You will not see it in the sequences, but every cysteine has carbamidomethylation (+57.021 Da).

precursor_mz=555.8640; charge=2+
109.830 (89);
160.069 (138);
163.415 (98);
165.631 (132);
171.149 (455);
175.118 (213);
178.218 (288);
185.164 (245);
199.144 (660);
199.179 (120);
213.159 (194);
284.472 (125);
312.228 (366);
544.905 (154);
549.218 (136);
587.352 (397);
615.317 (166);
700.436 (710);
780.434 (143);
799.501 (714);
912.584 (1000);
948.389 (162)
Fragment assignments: y1 (175.118) | y5 (587.352) | y6 (700.436) | y7 (799.501) | y8 (912.584) | b2 (199.144) | b3 (312.228) | a2 (171.149) | internal VL-CO (185.164) | internal VL (213.159)
First choice: VVLVLIDALR (70%) / VVIVLIDALR (30%)
Leucine and isoleucine cannot be told apart here.
Observed mass: 1109.713 Da

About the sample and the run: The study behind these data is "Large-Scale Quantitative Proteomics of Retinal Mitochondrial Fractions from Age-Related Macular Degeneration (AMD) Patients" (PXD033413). Source organism: Homo sapiens. Conditions of this sample: material: retinal pigment epithelium, organelle-enriched fraction; clinical group: no AMD (Minnesota Grading System stage 1). Digestion enzyme: trypsin. MS instrument: Orbitrap Fusion Lumos.